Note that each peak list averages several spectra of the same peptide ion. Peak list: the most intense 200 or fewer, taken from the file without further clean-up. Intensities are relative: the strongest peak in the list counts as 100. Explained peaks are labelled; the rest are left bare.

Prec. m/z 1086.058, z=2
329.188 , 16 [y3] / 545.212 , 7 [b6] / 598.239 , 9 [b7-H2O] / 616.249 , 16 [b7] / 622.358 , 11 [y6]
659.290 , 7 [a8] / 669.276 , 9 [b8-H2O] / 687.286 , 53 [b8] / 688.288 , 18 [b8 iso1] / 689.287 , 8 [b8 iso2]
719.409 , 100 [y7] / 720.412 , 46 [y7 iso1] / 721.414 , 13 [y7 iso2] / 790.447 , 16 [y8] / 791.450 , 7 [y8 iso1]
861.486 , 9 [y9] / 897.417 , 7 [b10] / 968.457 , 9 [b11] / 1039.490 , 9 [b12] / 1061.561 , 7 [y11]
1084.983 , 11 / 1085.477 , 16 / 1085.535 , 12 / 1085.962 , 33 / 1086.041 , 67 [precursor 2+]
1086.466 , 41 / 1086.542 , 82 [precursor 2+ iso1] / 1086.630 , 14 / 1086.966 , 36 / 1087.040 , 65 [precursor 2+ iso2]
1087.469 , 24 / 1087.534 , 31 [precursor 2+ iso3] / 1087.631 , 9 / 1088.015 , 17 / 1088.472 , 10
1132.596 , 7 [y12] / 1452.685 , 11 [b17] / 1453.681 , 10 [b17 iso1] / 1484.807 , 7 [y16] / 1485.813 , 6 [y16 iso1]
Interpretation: SGAAEEAAPLAAAEAAAPPPVPGR (prob. 0.99)
Mods: none; Formula: C94H151N27O32; Backbone bonds with an ion: 12 of 23; Residues the ladder does not order: S1-E6, P9-L10, E14-A15, P19-V21, P22-R24

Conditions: The specimen is from Zea mays. Fragmentation mode: CID.